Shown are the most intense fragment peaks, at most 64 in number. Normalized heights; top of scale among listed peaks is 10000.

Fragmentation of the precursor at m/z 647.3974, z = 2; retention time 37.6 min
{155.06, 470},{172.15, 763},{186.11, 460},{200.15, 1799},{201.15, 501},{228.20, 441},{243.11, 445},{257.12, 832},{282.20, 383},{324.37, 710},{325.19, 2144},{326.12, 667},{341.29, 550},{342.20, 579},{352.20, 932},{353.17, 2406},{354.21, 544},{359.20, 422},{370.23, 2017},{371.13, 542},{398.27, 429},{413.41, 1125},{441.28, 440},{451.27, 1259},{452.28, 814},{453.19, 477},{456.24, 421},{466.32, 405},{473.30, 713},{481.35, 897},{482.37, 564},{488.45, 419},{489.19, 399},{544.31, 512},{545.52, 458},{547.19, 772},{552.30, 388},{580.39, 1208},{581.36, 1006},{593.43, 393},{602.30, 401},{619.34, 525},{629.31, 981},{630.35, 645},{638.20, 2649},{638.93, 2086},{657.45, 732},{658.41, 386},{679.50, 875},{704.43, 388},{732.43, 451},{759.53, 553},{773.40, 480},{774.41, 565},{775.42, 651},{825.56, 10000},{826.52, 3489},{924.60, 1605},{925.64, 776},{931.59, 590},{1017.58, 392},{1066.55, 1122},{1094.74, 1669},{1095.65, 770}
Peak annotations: y8 (825.56); y8+i (826.52); precursor-H2O(2+) (638.20); b4-NH3 (353.17); b4 (370.23); b2 (200.15); y11 (1094.74); y9 (924.60); b5-H2O (451.27); y8(2+) (413.41); b4-H2O (352.20); b3 (257.12); y9+i (925.64); y11+i (1095.65); a2 (172.15); y6 (657.45); y4 (473.30); b10-H2O (931.59); a4 (342.20); b4-NH3+i (354.21); b4+i (371.13); b7-H2O (619.34); y5 (544.31); b8-H2O (732.43); y2-H2O (228.20); a5 (441.28); y4-NH3 (456.24); y6+i (658.41)
Peptide: QAGLVPALAQVVK
Probability correct: 99%
Matched intensity: 61%
Bonds covered: 7 of 12

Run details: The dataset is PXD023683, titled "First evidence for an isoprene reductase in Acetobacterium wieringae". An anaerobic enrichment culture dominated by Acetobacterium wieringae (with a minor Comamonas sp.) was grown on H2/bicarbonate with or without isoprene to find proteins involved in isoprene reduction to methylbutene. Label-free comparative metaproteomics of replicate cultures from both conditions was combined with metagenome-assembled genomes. Experimental condition: organism: enrichment culture (Acetobacterium wieringae and Comamonas sp.); material: cells; medium: H2/bicarbonate minimal medium; treatment: no isoprene; time: 10 days. Proteolytic enzyme: trypsin. The measurements used Orbitrap Fusion Lumos as the mass spectrometer and HCD for fragmentation. The fragment scans are low resolution (about ±0.5 m/z).